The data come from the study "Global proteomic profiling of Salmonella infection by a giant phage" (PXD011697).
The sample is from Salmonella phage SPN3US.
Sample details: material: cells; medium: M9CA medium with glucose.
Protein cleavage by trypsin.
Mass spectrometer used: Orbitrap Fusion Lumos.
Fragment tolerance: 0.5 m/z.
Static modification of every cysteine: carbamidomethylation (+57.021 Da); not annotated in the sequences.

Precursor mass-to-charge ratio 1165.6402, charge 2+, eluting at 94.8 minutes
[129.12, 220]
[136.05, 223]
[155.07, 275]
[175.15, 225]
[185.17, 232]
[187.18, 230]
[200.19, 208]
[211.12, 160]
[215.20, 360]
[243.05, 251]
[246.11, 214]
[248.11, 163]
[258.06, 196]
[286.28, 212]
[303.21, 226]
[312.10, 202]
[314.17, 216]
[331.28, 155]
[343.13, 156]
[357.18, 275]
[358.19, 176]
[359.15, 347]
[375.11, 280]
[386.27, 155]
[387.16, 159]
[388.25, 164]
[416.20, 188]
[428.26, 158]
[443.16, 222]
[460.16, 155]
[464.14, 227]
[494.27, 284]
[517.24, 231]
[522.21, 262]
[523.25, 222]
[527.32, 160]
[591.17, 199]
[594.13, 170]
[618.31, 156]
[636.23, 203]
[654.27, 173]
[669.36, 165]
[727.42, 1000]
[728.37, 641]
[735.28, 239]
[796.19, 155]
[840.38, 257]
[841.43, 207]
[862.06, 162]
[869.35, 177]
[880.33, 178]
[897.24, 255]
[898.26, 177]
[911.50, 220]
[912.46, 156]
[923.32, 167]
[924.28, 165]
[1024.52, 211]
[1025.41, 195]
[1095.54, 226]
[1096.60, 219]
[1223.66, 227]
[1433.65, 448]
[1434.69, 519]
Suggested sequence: [+26.0157]-KGFYNCTPIQALALPLTLAGR (confidence 80%)
Measured neutral mass: 2329.266 Da
Interpreted peaks:
y1 175.15
y3 303.21
y4 416.20
y5 517.24
y7 727.42
y8 840.38
y9 911.50
y10 1024.52
y11 1095.54
y12 1223.66
y14 1433.65
b1 155.07
b3 359.15
b4 522.21
b5 636.23
b6 796.19
b7 897.24
y2-NH3 215.20
b7-NH3 880.33
a3 331.28
a4 494.27
a7 869.35
b5-H2O or b10 2+ 618.31
Y immonium 136.05
b7 M+1 898.26
y9 M+1 912.46